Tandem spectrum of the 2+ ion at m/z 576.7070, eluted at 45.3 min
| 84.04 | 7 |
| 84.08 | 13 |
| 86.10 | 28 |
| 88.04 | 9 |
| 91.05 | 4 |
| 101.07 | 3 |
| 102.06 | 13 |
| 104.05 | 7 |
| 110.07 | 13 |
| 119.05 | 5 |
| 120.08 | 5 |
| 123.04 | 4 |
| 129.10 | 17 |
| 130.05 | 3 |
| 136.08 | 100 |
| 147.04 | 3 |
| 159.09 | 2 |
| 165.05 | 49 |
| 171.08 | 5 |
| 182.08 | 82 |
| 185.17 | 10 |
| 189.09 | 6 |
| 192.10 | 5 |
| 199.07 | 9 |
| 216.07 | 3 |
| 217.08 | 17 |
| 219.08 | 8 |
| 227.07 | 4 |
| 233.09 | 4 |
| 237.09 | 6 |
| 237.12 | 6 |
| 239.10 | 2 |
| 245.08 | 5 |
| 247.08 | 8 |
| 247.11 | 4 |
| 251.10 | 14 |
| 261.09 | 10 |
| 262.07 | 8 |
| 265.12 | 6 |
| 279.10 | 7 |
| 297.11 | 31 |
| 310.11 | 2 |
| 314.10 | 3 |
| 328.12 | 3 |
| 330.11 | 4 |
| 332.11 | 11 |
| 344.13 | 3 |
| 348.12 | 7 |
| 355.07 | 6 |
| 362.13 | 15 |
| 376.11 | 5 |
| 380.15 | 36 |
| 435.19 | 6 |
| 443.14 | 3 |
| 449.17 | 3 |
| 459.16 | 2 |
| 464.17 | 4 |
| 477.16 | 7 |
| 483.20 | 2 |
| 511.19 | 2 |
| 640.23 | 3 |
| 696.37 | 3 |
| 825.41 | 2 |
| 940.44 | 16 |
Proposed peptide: YTDMESEDY
How sure: almost certain, 99%
Modified residues: none
Mass error: +2.6 ppm
Share of listed intensity explained: 62%
Cleavages seen: 6 of 8
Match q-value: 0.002
Protein: E3 ubiquitin-protein ligase HUWE1 (HUWE1, Q7Z6Z7)
Species: Homo sapiens
Neutral mass: 1151.399 Da
Stretches of unproven order: Y1-T2, S6-E7
Annotation:
182.08  y1
297.11  y2
265.12  b2
380.15  b3
511.19  b4
640.23  b5
279.10  y2-18
247.11  b2-18
362.13  b3-18
237.12  a2
483.20  a4
189.09  internal TD-28
199.07  internal TD-18
217.08  internal TD
219.08  internal DM-28
227.07  internal ED-18
245.08  internal ED
247.08  internal DM
261.09  internal ME
314.10  internal SED-18
330.11  internal TDM-18
332.11  internal SED
348.12  internal TDM
376.11  internal DME
477.16  internal TDME
88.04  imm(D)
102.06  imm(E)
104.05  imm(M)
136.08  imm(Y)

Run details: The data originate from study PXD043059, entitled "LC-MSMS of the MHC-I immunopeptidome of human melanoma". Origin (species): Homo sapiens. Protease: none. Spectra were acquired on orbitrap.